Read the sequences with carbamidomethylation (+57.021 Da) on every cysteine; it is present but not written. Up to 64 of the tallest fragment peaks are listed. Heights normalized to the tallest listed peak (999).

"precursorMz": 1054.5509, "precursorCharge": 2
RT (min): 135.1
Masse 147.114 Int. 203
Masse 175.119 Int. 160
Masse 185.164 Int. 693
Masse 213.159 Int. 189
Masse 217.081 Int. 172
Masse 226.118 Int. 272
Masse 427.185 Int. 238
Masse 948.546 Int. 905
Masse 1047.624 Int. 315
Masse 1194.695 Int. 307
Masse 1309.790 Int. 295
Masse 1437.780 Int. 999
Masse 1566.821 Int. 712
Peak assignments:
y1 +K 147.114
y9 948.546
y10 +V 1047.624
y11 +F 1194.695
y14 +GDA 1437.780
b2 +LV 213.159
a2 185.164
int DT 217.081
Top candidate: LVDTNGAGDAFVGGFLSQLVK
Match confidence: 0.90
Alternative assignments: -
Modified residues: none
Chemical formula: C95H150N24O30
Calculated mass: 2107.0950 Da
Cleavages seen: 6 of 20
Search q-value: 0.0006

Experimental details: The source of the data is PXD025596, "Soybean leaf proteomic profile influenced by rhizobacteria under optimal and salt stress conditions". Origin (species): Glycine max. Enzyme: trypsin. The mass spectrometer was Q Exactive HF.